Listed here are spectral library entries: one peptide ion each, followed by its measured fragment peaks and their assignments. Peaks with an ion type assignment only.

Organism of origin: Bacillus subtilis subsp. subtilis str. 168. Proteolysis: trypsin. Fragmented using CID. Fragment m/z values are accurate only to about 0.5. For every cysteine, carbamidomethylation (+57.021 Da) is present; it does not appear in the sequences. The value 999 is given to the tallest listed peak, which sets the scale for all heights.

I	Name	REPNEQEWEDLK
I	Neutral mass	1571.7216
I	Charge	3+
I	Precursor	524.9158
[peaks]
(286.17 254) = b2
(375.28 320) = y3
(377.80 492) = b6^2
(442.34 880) = b7^2
(474.37 339) = y7^2
(497.39 370) = b4
(504.24 562) = y4
(599.67 358) = b9^2
(626.25 412) = b5
(690.39 999) = y5
(691.44 227) = y5 iso1
(714.01 678) = b11^2
(819.48 655) = y6
(883.46 193) = b7
END
Probability: 0.99

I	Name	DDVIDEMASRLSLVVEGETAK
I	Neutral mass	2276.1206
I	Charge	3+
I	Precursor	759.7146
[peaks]
(319.28 75) = y3
(448.27 142) = y4
(487.29 106) = y5-H2O or y14^3
(505.36 837) = y5
(506.31 144) = y5 iso1
(566.84 108) = b10^2
(616.36 114) = y6-H2O
(623.60 122) = b11^2
(634.43 653) = y6
(635.45 110) = y6 iso1
(658.08 755) = b12-H2O^2
(667.08 375) = b12^2
(714.63 851) = b13-H2O^2
(721.74 82) = y20^3 or y14-H2O^2
(723.60 246) = b13^2
(730.40 80) = y14^2
(733.48 999) = y7
(734.52 291) = y7 iso1
(773.16 840) = b14^2
(822.74 720) = b15^2
(832.56 774) = y8
(833.61 173) = y8 iso1
(878.16 121) = b16-H2O^2
(887.24 559) = b16^2
(915.76 205) = b17^2
(918.01 131) = y17^2
(945.73 212) = y9
(974.90 140) = y18^2
(980.36 132) = b18^2
(1030.58 124) = b19^2
(1057.06 75) = b20-H2O^2
(1132.60 116) = b10
(1245.76 69) = b11
(1332.78 117) = b12
(1333.87 74) = b12 iso1
(1445.86 131) = b13
(1446.85 81) = b13 iso1
(1545.06 73) = b14
END
Probability: 0.99